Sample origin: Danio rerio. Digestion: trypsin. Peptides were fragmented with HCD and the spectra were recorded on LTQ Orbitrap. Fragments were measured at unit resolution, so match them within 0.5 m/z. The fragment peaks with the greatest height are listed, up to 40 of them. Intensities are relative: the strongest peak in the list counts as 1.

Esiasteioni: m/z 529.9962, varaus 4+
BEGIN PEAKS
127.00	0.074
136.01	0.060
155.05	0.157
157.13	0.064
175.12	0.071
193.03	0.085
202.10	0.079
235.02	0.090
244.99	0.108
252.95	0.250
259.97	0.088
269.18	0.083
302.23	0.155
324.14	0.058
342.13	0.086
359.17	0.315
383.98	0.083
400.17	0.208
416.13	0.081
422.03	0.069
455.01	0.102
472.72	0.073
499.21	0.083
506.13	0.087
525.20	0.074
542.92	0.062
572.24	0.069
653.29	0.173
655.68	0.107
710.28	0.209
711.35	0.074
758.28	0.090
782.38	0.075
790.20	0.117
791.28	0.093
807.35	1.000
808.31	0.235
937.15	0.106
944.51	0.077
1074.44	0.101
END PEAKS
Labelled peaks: 175.12 y1 +R, 359.17 y3 +PS, 506.13 y4 +F, 653.29 y5 +F, 710.28 y6 +G, 807.35 y7 +P, 944.51 y8 +H, 472.72 y8^2+, 499.21 b4, 758.28 b6 +MQ, 655.68 b10^2+, 157.13 y1-18, 342.13 y3-17, 711.35 y6 iso1, 808.31 y7 iso1
Candidate sequences:
  VFDHMQMFHHPGFFPSR - 99%
Modified residues: none
Elemental formula: C99H133N27O22S2
Explained intensity: 52%
Bonds covered: 9 of 16
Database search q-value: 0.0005
From protein: Clusterin (clu, A0A8M1PBT2)
Neutral mass: 2115.956 Da